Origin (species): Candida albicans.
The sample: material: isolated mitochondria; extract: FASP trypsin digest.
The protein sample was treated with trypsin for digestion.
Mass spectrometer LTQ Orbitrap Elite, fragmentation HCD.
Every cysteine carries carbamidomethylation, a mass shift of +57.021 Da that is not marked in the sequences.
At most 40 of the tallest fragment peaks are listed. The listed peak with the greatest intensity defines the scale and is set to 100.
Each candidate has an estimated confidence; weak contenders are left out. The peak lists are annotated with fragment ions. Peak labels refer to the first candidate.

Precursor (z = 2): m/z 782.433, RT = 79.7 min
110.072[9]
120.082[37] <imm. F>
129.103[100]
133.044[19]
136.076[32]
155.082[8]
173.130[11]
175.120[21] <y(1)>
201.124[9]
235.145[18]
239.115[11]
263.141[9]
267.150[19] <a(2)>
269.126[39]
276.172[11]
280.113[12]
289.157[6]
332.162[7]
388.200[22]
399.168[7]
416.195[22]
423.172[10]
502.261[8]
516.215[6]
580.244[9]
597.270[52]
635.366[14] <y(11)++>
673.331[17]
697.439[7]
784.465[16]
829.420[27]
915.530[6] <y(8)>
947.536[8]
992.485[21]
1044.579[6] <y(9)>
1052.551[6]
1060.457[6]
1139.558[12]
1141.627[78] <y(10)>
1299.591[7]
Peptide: FFKPETNEIVAIR
Est. probability: 0.90
Modifications: none
Chemical formula: C73H114N18O20
Theoretical neutral mass: 1562.8457 Da
Share of listed intensity explained: 24%
Cleavages seen: 5 of 12
From protein: Uncharacterized protein (CAALFM_C205220CA, A0A1D8PHC5)
Protein's organism: Candida albicans
Measured neutral mass: 1562.851 Da
Further peaks fit a co-eluting peptide: VYCFYGVGNPTER, charge 2, m/z 781.36; its peaks: 263.141 (b(2)), 423.172 (b(3)), 673.331 (y(6)), 829.420 (y(8)), 992.485 (y(9)), 1060.457 (b(9)), 1139.558 (y(10)), 1299.591 (y(11))